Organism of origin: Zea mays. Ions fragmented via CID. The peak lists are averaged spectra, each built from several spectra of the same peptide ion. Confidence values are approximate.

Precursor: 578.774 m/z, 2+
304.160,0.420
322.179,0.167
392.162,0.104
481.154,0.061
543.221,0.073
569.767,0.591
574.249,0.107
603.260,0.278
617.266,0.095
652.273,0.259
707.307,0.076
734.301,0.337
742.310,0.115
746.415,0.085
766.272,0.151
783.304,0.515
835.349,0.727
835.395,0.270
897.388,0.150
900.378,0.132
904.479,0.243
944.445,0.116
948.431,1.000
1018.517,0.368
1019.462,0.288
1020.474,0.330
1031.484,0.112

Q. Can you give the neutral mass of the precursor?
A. Neutral mass = 2 × (m/z − 1.00728) = 1155.533 Da.

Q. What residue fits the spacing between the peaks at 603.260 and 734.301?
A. The peaks are 131.041 apart, matching methionine (M) with residue mass 131.040.

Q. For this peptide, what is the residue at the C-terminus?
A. Residue: arginine (R).

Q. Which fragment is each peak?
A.
mz,ion
304.16,y2
603.26,y5
734.30,y6
835.35,y7
948.43,y8
1019.46,y9
322.18,b3
569.77,prec-H2O²⁺
1020.47,y9 13C

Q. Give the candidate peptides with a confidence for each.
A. HALTMPSDER
Confidence: 99%

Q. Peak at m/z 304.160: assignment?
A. The peak at m/z 304.160 belongs to y2, i.e. the last 2 residues (ER), charge 1+.